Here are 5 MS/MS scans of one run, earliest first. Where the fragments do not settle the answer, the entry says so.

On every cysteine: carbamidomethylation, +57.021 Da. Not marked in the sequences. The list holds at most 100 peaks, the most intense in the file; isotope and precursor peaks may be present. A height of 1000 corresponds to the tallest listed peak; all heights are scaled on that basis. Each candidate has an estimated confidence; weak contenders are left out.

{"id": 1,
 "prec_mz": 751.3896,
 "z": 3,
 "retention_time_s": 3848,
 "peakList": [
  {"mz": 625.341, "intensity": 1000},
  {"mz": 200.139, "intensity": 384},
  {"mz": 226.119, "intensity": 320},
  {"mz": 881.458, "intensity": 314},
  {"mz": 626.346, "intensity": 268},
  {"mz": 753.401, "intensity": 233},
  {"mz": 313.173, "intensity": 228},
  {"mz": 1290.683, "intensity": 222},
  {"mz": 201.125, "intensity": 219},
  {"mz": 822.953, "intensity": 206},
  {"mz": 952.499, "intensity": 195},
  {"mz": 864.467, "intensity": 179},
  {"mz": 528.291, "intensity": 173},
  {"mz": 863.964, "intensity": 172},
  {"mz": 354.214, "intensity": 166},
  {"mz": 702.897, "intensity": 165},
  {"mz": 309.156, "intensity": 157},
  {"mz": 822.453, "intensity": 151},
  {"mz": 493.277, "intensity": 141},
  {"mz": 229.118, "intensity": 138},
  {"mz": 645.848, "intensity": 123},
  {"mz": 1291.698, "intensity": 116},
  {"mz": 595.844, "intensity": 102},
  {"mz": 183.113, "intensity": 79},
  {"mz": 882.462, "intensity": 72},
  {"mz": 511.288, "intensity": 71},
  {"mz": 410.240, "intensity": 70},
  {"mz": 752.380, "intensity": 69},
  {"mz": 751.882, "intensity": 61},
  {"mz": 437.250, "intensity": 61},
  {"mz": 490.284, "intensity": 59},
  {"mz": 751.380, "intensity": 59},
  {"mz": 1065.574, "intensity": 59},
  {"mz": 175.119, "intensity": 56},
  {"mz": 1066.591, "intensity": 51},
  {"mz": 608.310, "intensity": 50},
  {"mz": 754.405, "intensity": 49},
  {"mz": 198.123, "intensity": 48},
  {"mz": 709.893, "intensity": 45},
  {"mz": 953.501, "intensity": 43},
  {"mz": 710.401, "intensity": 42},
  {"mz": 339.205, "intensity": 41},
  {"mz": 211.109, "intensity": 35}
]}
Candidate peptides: {"EVAKT(+79.97)PQKPQLAQQPPQQR": "confident, 99%"}
Formula: C94H159N30O32P | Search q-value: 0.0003 | Measured neutral mass: 2251.147 Da
Marked peaks: {"175.119": "y1+", "528.291": "y4+", "625.341": "y5+", "313.173": "y5++", "753.401": "y6+", "881.458": "y7+", "952.499": "y8+", "1065.574": "y9+", "1290.683": "y11+", "645.848": "y11++", "709.893": "y12++", "822.453": "y14++", "229.118": "b2+", "608.310": "y5-NH3+", "863.964": "y15-H3PO4++", "211.109": "b2-H2O+", "410.240": "b4-H2O+", "511.288": "b5-H3PO4+", "201.125": "a2+", "198.123": "PQ-CO internal", "200.139": "AK internal", "226.119": "PQ internal", "339.205": "PQL internal", "354.214": "PQK internal", "626.346": "y5+ 13C", "710.401": "y12++ 13C", "754.405": "y6+ 13C", "822.953": "y14++ 13C", "864.467": "y15-H3PO4++ 13C", "882.462": "y7+ 13C", "953.501": "y8+ 13C"}

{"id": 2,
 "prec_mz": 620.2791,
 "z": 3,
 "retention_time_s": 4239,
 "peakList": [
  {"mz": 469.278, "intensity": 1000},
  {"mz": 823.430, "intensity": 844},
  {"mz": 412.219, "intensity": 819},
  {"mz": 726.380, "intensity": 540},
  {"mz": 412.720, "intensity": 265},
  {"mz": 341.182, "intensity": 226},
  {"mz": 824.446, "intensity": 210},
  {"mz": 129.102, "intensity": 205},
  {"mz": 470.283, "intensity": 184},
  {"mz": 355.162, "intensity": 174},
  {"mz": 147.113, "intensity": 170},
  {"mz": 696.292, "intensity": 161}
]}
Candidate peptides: {"SANNT(+79.97)PELEPGAEPPQK": "leaning, 70%", "S(+79.97)ANNTPELEPGAEPPQK": "doubtful, 20%"}
The doubt is over which residue is modified.
Measured neutral mass: 1857.815 Da
Marked peaks (top candidate): {"147.113": "y1+", "469.278": "y4+", "726.380": "y7+", "823.430": "y8+", "412.219": "y8++", "129.102": "y1-H2O+", "696.292": "b7-H3PO4+", "355.162": "EPGA internal", "412.720": "y8++ 13C", "470.283": "y4+ 13C"}

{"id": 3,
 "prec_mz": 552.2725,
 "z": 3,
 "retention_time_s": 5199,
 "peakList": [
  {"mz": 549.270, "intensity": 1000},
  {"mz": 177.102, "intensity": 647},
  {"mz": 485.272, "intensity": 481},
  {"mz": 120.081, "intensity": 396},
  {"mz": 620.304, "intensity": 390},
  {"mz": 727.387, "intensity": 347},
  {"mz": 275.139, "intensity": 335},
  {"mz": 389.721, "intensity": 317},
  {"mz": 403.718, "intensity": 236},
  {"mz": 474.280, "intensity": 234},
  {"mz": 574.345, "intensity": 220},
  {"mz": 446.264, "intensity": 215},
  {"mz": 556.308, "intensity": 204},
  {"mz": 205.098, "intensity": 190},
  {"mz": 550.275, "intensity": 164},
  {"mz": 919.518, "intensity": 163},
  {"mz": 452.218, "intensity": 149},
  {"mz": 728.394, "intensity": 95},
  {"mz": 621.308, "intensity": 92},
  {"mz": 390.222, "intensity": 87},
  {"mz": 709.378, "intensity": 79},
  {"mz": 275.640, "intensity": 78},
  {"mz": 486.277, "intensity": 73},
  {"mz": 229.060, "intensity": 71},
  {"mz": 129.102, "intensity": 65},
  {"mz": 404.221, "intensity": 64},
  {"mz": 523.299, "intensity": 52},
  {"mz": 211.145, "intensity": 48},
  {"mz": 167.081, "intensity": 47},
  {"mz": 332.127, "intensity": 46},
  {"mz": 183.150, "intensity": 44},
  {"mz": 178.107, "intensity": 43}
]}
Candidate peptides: {"GFLRPSS(+79.97)PLAPSM(+15.99)AK": "leaning, 75%", "GFLRPS(+79.97)SPLAPSM(+15.99)AK": "doubtful, 15%"}
The doubt is over which residue is modified.
Measured neutral mass: 1653.796 Da
Marked peaks (top candidate): {"452.218": "y4+", "549.270": "y5+", "275.139": "y5++", "620.304": "y6+", "205.098": "b2+", "474.280": "b4+", "129.102": "y1-H2O+", "485.272": "y5-CH4SO+", "556.308": "y6-CH4SO+", "727.387": "b7-H3PO4+", "177.102": "a2+", "183.150": "PL-CO internal", "211.145": "PL internal", "332.127": "PSM(+15.99) internal", "120.081": "imm F", "178.107": "a2+ 13C", "275.640": "y5++ 13C", "486.277": "y5-CH4SO+ 13C", "550.275": "y5+ 13C", "621.308": "y6+ 13C", "728.394": "b7-H3PO4+ 13C"}

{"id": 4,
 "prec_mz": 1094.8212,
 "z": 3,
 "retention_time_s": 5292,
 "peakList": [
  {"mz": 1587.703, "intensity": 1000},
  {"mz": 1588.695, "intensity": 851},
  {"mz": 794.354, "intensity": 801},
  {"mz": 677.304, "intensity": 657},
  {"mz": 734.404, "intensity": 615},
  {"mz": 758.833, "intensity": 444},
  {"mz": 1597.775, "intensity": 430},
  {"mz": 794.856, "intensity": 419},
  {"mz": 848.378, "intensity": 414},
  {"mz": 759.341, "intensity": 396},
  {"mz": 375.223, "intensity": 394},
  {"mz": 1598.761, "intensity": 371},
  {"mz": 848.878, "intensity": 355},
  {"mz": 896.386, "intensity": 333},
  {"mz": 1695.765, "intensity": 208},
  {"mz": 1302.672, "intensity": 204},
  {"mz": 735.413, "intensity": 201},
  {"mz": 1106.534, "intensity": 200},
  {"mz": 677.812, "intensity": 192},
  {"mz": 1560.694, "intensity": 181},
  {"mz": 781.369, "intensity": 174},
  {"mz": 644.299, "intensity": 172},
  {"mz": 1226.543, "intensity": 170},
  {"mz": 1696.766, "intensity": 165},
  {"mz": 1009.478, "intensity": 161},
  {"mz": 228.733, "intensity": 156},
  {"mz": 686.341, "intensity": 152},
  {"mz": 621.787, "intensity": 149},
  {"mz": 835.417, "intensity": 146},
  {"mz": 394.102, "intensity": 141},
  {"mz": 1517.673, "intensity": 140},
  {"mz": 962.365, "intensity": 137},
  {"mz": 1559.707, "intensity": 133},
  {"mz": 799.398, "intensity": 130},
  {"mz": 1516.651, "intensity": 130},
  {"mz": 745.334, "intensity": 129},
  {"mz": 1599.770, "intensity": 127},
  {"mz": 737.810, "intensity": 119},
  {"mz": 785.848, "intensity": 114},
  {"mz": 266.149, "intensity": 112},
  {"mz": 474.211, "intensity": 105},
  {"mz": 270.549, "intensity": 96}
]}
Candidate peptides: {"SRSPSEHDISEQYAPES(+79.97)PVEQDPYVVEK": "fairly confident, 90%"}
Formula: C138H209N36O55P | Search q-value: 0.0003 | Measured neutral mass: 3281.442 Da
Marked peaks: {"375.223": "y3+", "734.404": "y6+", "1106.534": "y9+", "1302.672": "y11+", "1695.765": "y14+", "848.378": "y14++", "644.299": "b6+", "781.369": "b7+", "896.386": "b8+", "1009.478": "b9+", "677.304": "b12++", "1516.651": "b13+", "758.833": "b13++", "1587.703": "b14+", "794.354": "b14++", "686.341": "y12-H3PO4++", "1597.775": "y14-H3PO4+", "799.398": "y14-H3PO4++", "785.848": "b14-NH3++", "1559.707": "a14+", "394.102": "PES(+79.97) internal", "677.812": "b12++ 13C", "735.413": "y6+ 13C", "759.341": "b13++ 13C", "794.856": "b14++ 13C", "848.878": "y14++ 13C", "1588.695": "b14+ 13C", "1696.766": "y14+ 13C"}

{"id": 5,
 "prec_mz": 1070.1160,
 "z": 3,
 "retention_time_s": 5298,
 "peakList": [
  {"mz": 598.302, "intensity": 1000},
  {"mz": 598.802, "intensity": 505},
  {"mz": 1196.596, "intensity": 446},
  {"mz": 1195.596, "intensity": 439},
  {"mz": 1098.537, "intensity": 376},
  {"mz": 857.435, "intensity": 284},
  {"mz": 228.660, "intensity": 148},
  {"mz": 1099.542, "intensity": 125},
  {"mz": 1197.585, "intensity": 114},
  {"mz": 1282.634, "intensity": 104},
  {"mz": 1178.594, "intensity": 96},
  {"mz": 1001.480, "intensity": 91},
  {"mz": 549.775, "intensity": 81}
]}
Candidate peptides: unidentified
Measured neutral mass: 3207.326 Da

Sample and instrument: Organism: Caenorhabditis elegans. Enzymatic digestion was performed using trypsin. MS instrument: Q Exactive HF | fragmentation: HCD.